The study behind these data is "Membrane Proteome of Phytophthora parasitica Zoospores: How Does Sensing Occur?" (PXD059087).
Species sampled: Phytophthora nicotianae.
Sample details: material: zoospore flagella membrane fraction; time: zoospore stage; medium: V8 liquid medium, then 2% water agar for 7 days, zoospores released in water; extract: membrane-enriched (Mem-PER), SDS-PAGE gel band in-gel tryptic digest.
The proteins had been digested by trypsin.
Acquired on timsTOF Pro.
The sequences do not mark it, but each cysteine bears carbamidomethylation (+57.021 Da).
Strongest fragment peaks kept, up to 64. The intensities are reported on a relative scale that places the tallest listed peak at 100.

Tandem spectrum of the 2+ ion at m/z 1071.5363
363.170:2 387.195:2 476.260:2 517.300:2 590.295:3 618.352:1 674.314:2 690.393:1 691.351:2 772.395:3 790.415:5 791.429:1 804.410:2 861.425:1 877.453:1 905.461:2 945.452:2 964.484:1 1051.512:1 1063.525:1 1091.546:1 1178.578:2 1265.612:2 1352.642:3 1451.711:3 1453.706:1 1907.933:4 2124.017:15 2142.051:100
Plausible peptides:
1. YAQLNTVSSSWTDATLQQ[Deamidated]K (0.55)
2. YAQLNTVSSSWTDATLQ[Deamidated]QK (0.30)
Localization is not certain.
Identified fragments, taking the likeliest candidate: 363.17 (b3+) | 387.20 (y3-NH3+) | 476.26 (b4+) | 517.30 (y4+) | 590.30 (b5+) | 618.35 (y5+) | 674.31 (b6-NH3+) | 691.35 (b6+) | 772.40 (b7-H2O+) | 790.42 (b7+) | 804.41 (y7+) | 877.45 (b8+) | 905.46 (y8+) | 964.48 (b9+) | 1051.51 (b10+) | 1091.55 (y9+) | 1178.58 (y10+) | 1265.61 (y11+) | 1352.64 (y12+) | 1451.71 (y13+) | 1907.93 (y17+) | 2142.05 (precursor+)